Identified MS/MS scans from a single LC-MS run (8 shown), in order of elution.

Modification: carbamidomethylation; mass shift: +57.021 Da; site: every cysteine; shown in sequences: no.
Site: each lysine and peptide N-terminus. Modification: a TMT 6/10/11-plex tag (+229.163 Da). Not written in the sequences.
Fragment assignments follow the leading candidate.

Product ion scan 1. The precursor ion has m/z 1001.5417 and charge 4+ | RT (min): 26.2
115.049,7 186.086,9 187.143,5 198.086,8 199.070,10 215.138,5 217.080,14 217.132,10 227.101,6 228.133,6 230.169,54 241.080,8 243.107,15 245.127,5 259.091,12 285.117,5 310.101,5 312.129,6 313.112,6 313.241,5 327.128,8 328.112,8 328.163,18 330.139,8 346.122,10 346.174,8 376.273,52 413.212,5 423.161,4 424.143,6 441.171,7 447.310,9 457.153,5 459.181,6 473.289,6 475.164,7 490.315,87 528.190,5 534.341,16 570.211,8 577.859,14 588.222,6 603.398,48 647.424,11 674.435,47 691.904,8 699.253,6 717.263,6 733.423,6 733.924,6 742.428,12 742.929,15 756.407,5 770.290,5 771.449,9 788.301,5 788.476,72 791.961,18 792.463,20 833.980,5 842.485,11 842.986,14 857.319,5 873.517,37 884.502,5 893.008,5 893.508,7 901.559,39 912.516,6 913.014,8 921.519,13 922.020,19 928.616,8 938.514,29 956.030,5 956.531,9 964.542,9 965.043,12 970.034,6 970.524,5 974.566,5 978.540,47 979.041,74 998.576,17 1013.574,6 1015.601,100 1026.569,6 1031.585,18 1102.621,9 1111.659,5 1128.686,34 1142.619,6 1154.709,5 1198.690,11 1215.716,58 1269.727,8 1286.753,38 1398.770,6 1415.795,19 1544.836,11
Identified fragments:
  376.273 y1 +K
  447.310 y2 +A
  534.341 y3 +S
  647.424 y4 +L
  873.517 y6 +PE
  974.566 y7 +T
  1031.585 y8 +G
  1102.621 y9 +A
  928.616 b4
  1154.709 b6 +PE
  577.859 b6(2+)
  691.904 b8(2+) +PM
  742.428 b9(2+) +T
  791.961 b10(2+) +V
  842.485 b11(2+) +T
  893.008 b12(2+) +T
  921.519 b13(2+) +G
  978.540 b14(2+) +N
  1013.574 y8-18
  733.423 b9-18(2+)
  884.502 b12-17(2+)
  912.516 b13-18(2+)
  913.014 b13-17(2+)
  970.034 b14-17(2+)
  1142.619 b17-17(2+)
  228.133 internal-VAG
  328.163 internal-PFT-18
  346.174 internal-PFT
  230.169 intact tag
  733.924 b9-18(2+) 13C
  742.929 b9(2+) 13C
  792.463 b10(2+) 13C
  842.986 b11(2+) 13C
  893.508 b12(2+) 13C
  922.020 b13(2+) 13C
  979.041 b14(2+) 13C
Proposed sequence: IVEKPEPMTVTTGNPFTLECVVAGTPELSAK
Confidence: 99%
Intensity explained: 38%
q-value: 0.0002
Precursor neutral mass: 4002.138 Da

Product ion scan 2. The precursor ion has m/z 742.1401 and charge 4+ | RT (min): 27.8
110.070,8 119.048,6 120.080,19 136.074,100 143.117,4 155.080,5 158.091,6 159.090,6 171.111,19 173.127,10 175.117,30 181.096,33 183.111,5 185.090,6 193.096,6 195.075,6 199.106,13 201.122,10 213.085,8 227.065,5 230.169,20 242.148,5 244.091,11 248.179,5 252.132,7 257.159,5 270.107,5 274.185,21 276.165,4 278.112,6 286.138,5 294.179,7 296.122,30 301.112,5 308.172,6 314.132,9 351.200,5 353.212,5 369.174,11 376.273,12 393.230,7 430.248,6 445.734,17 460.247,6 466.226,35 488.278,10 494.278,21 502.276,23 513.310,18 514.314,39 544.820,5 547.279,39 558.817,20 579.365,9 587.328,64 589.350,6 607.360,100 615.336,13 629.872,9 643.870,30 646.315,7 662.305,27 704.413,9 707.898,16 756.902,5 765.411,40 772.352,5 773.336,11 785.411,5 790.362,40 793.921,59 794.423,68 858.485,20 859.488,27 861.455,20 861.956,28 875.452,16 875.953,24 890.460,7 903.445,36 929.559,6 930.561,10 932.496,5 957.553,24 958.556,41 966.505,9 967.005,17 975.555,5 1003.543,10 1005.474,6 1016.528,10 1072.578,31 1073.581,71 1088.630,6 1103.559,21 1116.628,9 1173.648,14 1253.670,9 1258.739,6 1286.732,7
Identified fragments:
  175.117 y1 +R
  274.185 y2 +V
  460.247 y4 +GE
  547.279 y5 +S
  662.305 y6 +D
  790.362 y7 +Q
  903.445 y8 +L
  1016.528 y9 +L
  1103.559 y10 +S
  615.336 b3 +RND
  308.172 b3(2+)
  890.460 b5 +FQ
  445.734 b5(2+)
  1003.543 b6 +L
  502.276 b6(2+)
  1116.628 b7 +I
  558.817 b7(2+)
  1173.648 b8 +G
  587.328 b8(2+)
  1286.732 b9 +I
  643.870 b9(2+)
  707.898 b10(2+) +Q
  765.411 b11(2+) +D
  793.921 b12(2+) +G
  875.452 b13(2+) +Y
  158.091 y1-17
  257.159 y2-17
  772.352 y7-18
  773.336 y7-17
  242.148 b2-17(2+)
  756.902 b11-17(2+)
  785.411 b12-17(2+)
  966.505 b15-18(2+)
  967.005 b15-17(2+)
  975.555 a6
  1088.630 a7
  1258.739 a9
  143.117 internal-IG-28
  171.111 internal-IG
  173.127 internal-LS-28
  183.111 internal-LS-18
  201.122 internal-LS
  244.091 internal-QD
  286.138 internal-GEV
  301.112 internal-QDG
  120.080 imm(F)
  136.074 imm(Y)
  230.169 intact tag
  794.423 b12(2+) 13C
  875.953 b13(2+) 13C
Proposed sequence: RNDFQLIGIQDGYLSLLQDSGEVR
Confidence: 99%
Intensity explained: 55%
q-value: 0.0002
Precursor neutral mass: 2964.531 Da

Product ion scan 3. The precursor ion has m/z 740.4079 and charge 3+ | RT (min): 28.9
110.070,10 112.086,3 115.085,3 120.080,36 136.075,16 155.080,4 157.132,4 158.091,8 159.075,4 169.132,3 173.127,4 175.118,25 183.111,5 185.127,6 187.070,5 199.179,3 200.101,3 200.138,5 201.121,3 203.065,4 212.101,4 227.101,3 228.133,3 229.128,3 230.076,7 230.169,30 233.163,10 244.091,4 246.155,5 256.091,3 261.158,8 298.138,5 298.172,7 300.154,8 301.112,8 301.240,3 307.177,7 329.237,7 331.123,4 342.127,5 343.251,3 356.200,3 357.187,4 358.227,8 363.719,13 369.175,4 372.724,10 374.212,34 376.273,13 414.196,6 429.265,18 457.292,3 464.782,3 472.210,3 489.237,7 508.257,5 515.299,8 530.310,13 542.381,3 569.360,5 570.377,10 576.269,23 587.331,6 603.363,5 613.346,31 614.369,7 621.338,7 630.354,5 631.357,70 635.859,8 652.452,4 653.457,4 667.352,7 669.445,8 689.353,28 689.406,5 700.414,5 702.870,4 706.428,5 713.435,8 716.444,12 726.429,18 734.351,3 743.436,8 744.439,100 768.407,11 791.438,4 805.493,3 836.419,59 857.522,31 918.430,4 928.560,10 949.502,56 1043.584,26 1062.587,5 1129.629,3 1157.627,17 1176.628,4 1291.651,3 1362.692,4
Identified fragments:
  175.118 y1 +R
  246.155 y2 +A
  374.212 y3 +Q
  489.237 y4 +D
  576.269 y5 +S
  689.353 y6 +L
  836.419 y7 +F
  949.502 y8 +I
  1062.587 y9 +I
  1176.628 y10 +N
  1291.651 y11 +D
  1362.692 y12 +A
  621.338 y17(3+)
  358.227 b1 +Q
  429.265 b2 +A
  530.310 b3 +T
  631.357 b4 +T
  744.439 b5 +I
  857.522 b6 +I
  928.560 b7 +A
  1043.584 b8 +D
  1157.627 b9 +N
  158.091 y1-17
  229.128 y2-17
  356.200 y3-18
  357.187 y3-17
  472.210 y4-17
  613.346 b4-18
  726.429 b5-18
  603.363 a4
  716.444 a5
  1129.629 a9
  157.132 internal-IA-28
  159.075 internal-AD-28
  173.127 internal-LS-28
  183.111 internal-LS-18
  185.127 internal-IA
  187.070 internal-AD
  200.101 internal-QA
  200.138 internal-NI-28
  201.121 internal-LS
  203.065 internal-SD
  228.133 internal-NI
  230.076 internal-DN
  233.163 internal-IF-28
  244.091 internal-DQ
  261.158 internal-IF
  300.154 internal-IAD
  301.112 internal-ADN
  331.123 internal-SDQ
  414.196 internal-IADN
  112.086 imm(R-17)
  120.080 imm(F)
  230.169 intact tag
Proposed sequence: QATTIIADNIIFLSDQAR
Confidence: 99%
Intensity explained: 75%
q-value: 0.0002
Precursor neutral mass: 2218.202 Da

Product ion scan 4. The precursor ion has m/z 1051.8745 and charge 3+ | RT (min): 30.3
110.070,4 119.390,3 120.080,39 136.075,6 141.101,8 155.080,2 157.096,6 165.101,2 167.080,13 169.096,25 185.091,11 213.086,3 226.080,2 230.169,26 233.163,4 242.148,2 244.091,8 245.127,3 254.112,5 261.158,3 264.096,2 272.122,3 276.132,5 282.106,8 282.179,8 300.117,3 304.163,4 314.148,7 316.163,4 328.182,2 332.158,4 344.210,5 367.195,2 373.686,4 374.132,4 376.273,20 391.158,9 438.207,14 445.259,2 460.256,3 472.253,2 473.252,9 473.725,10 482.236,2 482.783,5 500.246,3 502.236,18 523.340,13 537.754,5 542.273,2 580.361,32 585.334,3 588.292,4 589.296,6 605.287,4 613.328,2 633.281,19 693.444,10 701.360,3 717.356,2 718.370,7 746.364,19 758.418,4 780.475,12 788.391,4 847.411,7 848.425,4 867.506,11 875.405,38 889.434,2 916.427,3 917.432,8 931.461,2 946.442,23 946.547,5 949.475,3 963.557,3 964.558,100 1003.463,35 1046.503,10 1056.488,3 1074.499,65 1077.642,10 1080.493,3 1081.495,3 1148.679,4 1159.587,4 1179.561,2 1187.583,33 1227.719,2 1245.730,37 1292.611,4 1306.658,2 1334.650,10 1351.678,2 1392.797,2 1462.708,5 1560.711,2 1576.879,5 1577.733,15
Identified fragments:
  376.273 y1 +K
  523.340 y2 +F
  580.361 y3 +G
  693.444 y4 +L
  780.475 y5 +S
  867.506 y6 +S
  964.558 y7 +P
  482.783 y7(2+)
  1077.642 y8 +L
  1148.679 y9 +A
  1245.730 y10 +P
  1392.797 y11 +F
  1576.879 y13 +PS
  344.210 b1 +N
  473.252 b2 +E
  633.281 b3 +C
  746.364 b4 +L
  875.405 b5 +E
  946.442 b6 +A
  1003.463 b7 +G
  1074.499 b8 +A
  1187.583 b9 +L
  1334.650 b10 +F
  1462.708 b11 +Q
  1577.733 b12 +D
  946.547 y7-18
  1227.719 y10-18
  1056.488 b8-18
  1560.711 b12-17
  445.259 a2
  605.287 a3
  718.370 a4
  847.411 a5
  1046.503 a8
  1159.587 a9
  1306.658 a10
  141.101 internal-PA-28
  157.096 internal-PS-28
  167.080 internal-PS-18
  169.096 internal-PA
  185.091 internal-PS
  213.086 internal-DP
  233.163 internal-LF-28
  242.148 internal-GAL
  244.091 internal-QD
  245.127 internal-FP
  254.112 internal-PSS-18
  261.158 internal-LF
  272.122 internal-PSS
  276.132 internal-FQ
  282.106 internal-DPS-18
  282.179 internal-PAL
  300.117 internal-DPS
  314.148 internal-PSF-18
  316.163 internal-FPA
  332.158 internal-PSF
  391.158 internal-FQD
  500.246 internal-PSFPA
  589.296 internal-PSSLGF
  613.328 internal-PSFPAL
  120.080 imm(F)
  230.169 intact tag
Proposed sequence: NECLEAGALFQDPSFPALPSSLGFK
Confidence: 99%
Intensity explained: 84%
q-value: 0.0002
Precursor neutral mass: 3152.602 Da

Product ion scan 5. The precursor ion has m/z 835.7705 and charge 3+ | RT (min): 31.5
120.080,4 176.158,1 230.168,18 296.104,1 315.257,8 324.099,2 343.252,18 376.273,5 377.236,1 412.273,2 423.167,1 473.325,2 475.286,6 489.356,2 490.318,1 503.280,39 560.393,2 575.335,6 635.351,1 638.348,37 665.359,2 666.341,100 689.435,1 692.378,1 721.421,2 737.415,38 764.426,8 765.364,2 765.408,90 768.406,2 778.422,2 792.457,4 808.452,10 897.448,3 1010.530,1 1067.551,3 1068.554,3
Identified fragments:
  376.273 y1 +K
  489.356 y2 +L
  560.393 y3 +A
  689.435 y4 +E
  377.236 b1 +F
  490.318 b2 +L
  768.406 b4 +YD
  897.448 b5 +E
  1010.530 b6 +L
  1067.551 b7 +G
  120.080 imm(F)
  230.168 intact tag
  1068.554 b7 13C
Proposed sequence: FLYDELGLDSTDAFEALK
Confidence: 99%
Intensity explained: 11%
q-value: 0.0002
Precursor neutral mass: 2504.290 Da

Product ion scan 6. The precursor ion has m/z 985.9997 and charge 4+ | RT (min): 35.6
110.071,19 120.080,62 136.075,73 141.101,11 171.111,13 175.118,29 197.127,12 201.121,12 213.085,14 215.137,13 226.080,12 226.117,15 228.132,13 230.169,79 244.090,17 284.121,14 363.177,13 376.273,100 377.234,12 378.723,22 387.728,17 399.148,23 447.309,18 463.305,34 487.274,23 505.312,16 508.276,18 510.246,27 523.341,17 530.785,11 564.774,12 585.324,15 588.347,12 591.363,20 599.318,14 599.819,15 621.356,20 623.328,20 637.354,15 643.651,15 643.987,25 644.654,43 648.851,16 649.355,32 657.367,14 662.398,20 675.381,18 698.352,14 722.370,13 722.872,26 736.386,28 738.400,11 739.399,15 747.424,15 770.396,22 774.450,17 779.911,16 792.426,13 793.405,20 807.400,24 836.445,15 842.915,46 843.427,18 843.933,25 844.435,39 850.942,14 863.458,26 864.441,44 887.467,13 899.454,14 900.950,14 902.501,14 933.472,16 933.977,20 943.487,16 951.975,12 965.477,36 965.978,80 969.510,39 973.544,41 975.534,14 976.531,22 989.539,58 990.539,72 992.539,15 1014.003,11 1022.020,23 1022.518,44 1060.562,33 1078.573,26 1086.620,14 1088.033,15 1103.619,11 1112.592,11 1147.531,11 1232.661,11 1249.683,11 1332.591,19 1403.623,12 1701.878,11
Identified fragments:
  376.273 y1 +K
  463.305 y2 +S
  591.363 y3 +Q
  662.398 y4 +A
  989.539 y7 +PTE
  887.467 b6
  599.318 b9(2+) +NPV
  648.851 b10(2+) +V
  722.370 b11(2+) +M(ox)
  843.427 b13(2+) +LE
  770.396 b12-17(2+)
  228.132 internal-GVA
  120.080 imm(F)
  136.075 imm(Y)
  230.169 intact tag
  599.819 b9(2+) 13C
  843.933 b13(2+) 13C
  844.435 b13(2+) 13C2
  990.539 y7 13C
Proposed sequence: SAIRDDNPVVM(ox)LENELMYGVAFELPTEAQSK
Confidence: 90%
Intensity explained: 31%
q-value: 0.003
Precursor neutral mass: 3939.970 Da

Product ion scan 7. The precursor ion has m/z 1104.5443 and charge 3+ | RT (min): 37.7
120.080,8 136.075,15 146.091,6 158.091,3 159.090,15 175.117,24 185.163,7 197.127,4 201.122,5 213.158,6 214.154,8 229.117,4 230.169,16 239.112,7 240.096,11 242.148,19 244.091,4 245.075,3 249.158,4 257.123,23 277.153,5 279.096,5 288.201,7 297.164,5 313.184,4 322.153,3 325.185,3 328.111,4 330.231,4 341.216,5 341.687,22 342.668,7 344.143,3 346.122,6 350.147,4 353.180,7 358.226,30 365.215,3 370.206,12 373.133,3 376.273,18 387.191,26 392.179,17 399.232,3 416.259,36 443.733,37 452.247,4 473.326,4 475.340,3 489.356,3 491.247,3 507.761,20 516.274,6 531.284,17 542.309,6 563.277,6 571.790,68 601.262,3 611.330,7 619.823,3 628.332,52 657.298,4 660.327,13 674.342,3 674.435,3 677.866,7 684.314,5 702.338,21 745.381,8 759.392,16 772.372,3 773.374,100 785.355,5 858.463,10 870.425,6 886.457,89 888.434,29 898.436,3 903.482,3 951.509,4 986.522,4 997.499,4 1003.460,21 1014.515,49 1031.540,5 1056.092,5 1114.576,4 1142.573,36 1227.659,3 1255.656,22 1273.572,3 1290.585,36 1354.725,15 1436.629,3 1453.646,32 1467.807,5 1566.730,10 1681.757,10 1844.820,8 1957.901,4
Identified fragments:
  175.117 y1 +R
  288.201 y2 +L
  416.259 y3 +Q
  531.284 y4 +D
  660.327 y5 +E
  759.392 y6 +V
  888.434 y7 +E
  1003.460 y8 +D
  1290.585 y10 +WT
  1453.646 y11 +Y
  1566.730 y12 +I
  1681.757 y13 +D
  1844.820 y14 +Y
  1957.901 y15 +L
  358.226 b1 +Q
  542.309 b3 +PS
  702.338 b4 +C
  773.374 b5 +A
  886.457 b6 +L
  1014.515 b7 +Q
  1142.573 b8 +Q
  1255.656 b9 +L
  1354.725 b10 +V
  1467.807 b11 +L
  158.091 y1-17
  399.232 y3-17
  322.153 y5-17(2+)
  870.425 y7-18
  1436.629 y11-17
  330.231 a1
  674.342 a4
  745.381 a5
  858.463 a6
  986.522 a7
  1114.576 a8
  1227.659 a9
  185.163 internal-LV-28
  201.122 internal-DI-28
  213.158 internal-LV
  214.154 internal-LQ-28
  229.117 internal-DI
  242.148 internal-LQ
  244.091 internal-DQ
  245.075 internal-DE
  249.158 internal-LY-28
  257.123 internal-QQ
  277.153 internal-LY
  279.096 internal-YD
  313.184 internal-ALQ
  328.111 internal-TDE-18
  341.216 internal-QLV
  344.143 internal-DEV
  346.122 internal-TDE
  350.147 internal-YW
  370.206 internal-LQQ
  373.133 internal-EDQ
  392.179 internal-LYD
  491.247 internal-VLYD
  657.298 internal-PSCALQ
  136.075 imm(Y)
  159.090 imm(W)
  230.169 intact tag
Proposed sequence: QPSCALQQLVLYDIYWTDEVEDQLR
Confidence: 99%
Intensity explained: 69%
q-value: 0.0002
Precursor neutral mass: 3310.611 Da

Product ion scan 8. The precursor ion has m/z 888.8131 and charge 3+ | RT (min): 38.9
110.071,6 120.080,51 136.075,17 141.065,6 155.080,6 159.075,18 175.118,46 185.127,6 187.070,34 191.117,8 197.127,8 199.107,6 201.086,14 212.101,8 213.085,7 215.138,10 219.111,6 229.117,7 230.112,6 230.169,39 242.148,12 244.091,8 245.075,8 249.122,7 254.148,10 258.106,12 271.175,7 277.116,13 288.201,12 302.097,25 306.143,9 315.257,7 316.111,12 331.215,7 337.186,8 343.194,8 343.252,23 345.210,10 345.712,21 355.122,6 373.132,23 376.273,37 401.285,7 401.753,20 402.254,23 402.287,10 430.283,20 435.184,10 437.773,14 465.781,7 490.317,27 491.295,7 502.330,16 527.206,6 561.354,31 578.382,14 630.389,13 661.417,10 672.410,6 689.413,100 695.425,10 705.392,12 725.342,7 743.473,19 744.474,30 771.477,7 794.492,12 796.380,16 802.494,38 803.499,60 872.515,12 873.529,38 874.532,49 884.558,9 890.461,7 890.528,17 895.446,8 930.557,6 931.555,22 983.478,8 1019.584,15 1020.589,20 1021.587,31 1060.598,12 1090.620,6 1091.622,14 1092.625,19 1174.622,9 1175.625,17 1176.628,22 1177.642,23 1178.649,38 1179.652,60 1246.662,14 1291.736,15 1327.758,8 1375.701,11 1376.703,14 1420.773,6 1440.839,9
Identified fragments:
  175.118 y1 +R
  288.201 y2 +L
  401.285 y3 +I
  502.330 y4 +T
  630.389 y5 +Q
  743.473 y6 +L
  872.515 y7 +E
  1019.584 y8 +F
  1090.620 y9 +A
  1177.642 y10 +S
  343.252 b1 +L
  490.317 b2 +F
  561.354 b3 +A
  689.413 b4 +Q
  802.494 b5 +L
  873.529 b6 +A
  930.557 b7 +G
  1174.622 b9 +ED
  271.175 y2-17
  315.257 a1
  661.417 a4
  242.148 internal-LAG
  258.106 internal-AGE
  302.097 internal-GED
  306.143 internal-SAF
  316.111 internal-EDA
  343.194 internal-LQT
  373.132 internal-AGED
  435.184 internal-SAFE
  120.080 imm(F)
  230.169 intact tag
Proposed sequence: LFAQLAGEDAEISAFELQTILR
Confidence: 99%
Intensity explained: 39%
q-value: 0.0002
Precursor neutral mass: 2663.417 Da

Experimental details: Digestion enzyme: trypsin. The fragments were produced by HCD.